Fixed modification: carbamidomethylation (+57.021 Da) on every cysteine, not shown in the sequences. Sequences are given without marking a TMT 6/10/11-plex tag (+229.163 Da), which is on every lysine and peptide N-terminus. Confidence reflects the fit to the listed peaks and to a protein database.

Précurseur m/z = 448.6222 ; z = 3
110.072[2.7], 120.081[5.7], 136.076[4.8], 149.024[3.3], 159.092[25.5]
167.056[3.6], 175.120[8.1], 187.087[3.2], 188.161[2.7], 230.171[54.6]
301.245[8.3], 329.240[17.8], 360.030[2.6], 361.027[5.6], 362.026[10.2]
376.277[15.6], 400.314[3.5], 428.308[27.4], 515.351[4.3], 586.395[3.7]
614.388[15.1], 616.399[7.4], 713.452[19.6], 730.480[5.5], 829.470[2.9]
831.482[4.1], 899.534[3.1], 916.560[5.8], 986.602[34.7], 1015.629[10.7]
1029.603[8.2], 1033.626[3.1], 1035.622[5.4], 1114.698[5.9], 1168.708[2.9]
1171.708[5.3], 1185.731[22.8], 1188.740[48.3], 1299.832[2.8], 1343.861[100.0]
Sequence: VVWPTRK [confident]
Modifications: only the fixed ones
Molecular formula: C58[13C]8H108N14[15N]2O13
Error: -3.2 ppm
Matched intensity: 62%
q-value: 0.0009
Source protein: Protein translocase subunit SecE (secE, Q0K600)
Protein's organism: Cupriavidus necator
Order not fixed by the main ion series: P4-R6
Peak identities:
110.072[2.7] (n/a), 120.081[5.7] (n/a), 136.076[4.8] (n/a), 149.024[3.3] (n/a), 159.092[25.5] (immonium W)
167.056[3.6] (n/a), 175.120[8.1] (n/a), 187.087[3.2] (n/a), 188.161[2.7] (n/a), 230.171[54.6] (cleaved tag)
301.245[8.3] (a1), 329.240[17.8] (b1), 360.030[2.6] (n/a), 361.027[5.6] (n/a), 362.026[10.2] (n/a)
376.277[15.6] (y1), 400.314[3.5] (a2), 428.308[27.4] (b2), 515.351[4.3] (y2-NH3), 586.395[3.7] (a3)
614.388[15.1] (b3), 616.399[7.4] (y3-NH3), 713.452[19.6] (y4-NH3), 730.480[5.5] (y4), 829.470[2.9] (n/a)
831.482[4.1] (n/a), 899.534[3.1] (y5-NH3), 916.560[5.8] (y5), 986.602[34.7] (n/a), 1015.629[10.7] (y6)
1029.603[8.2] (n/a), 1033.626[3.1] (n/a), 1035.622[5.4] (n/a), 1114.698[5.9] (n/a), 1168.708[2.9] (n/a)
1171.708[5.3] (n/a), 1185.731[22.8] (n/a), 1188.740[48.3] (n/a), 1299.832[2.8] (n/a), 1343.861[100.0] (prec)

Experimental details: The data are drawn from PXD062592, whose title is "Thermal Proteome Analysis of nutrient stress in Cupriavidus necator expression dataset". organism=Cupriavidus necator H16. The sample: strain: H16; material: cells. Proteolytic enzyme: trypsin. Source instrument: Q Exactive. The software merged each recognised isotope cluster into one peak at charge 1.